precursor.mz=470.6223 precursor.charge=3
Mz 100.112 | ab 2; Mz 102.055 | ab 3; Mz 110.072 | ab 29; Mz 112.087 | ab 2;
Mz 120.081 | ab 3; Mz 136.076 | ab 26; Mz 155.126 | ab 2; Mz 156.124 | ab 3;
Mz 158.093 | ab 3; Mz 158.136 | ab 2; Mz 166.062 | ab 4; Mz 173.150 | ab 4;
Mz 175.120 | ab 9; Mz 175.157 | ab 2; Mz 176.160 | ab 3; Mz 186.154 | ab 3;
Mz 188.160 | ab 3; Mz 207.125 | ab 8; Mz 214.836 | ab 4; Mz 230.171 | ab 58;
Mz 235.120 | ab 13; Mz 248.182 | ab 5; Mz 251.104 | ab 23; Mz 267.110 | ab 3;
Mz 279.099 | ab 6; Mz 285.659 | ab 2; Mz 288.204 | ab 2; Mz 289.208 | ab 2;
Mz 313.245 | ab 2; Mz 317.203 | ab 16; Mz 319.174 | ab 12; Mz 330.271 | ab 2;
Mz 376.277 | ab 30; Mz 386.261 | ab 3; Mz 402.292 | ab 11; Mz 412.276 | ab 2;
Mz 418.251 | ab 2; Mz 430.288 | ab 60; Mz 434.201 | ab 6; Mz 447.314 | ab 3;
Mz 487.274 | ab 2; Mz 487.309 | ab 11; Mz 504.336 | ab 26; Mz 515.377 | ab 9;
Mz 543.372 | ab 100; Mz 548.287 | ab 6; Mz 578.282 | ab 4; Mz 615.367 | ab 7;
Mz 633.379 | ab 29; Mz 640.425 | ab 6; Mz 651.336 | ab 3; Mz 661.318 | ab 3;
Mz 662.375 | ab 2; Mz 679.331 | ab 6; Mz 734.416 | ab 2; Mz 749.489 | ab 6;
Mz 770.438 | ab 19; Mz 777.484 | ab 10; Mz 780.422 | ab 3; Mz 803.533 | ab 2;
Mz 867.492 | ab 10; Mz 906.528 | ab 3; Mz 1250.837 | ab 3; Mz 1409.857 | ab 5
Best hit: [+229.1629]-SLLPHEQK[+229.1629]
Assignment confidence: 0.99
Formula: C58[13C]8H110N14[15N]2O17 | Calculated monoisotopic mass: 1408.8444 Da | Explained intensity: 73% | Source protein: Pre-rRNA-processing protein TSR1 homolog (TSR1, Q2NL82) | Taxon: Homo sapiens | Measured neutral mass: 1408.845 Da | Termini: one end was not made by the enzyme | Stretches of unproven order: none
Identified fragments: 376.277 y1+ +K[+229.1629], 504.336 y2+ +Q, 633.379 y3+ +E, 770.438 y4+ +H, 867.492 y5+ +P, 317.203 b1+ +[+229.1629]-S, 430.288 b2+ +L, 543.372 b3+ +L, 640.425 b4+ +P, 777.484 b5+ +H, 906.528 b6+ +E, 487.309 y2-NH3+, 615.367 y3-H2O+, 412.276 b2-H2O+, 289.208 a1+, 402.292 a2+, 515.377 a3+, 749.489 a5+, 1409.857 parent+, 207.125 int PH-CO, 235.120 int PH, 267.110 int HE, 102.055 imm E, 110.072 imm H, 230.171 cleaved tag

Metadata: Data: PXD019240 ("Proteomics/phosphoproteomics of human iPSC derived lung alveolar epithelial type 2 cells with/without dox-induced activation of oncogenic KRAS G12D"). The sample derives from Homo sapiens. Protease used: trypsin. Instrument | Q Exactive HF-X. Fragment peaks have been charge-reduced to 1+ wherever their charge could be determined.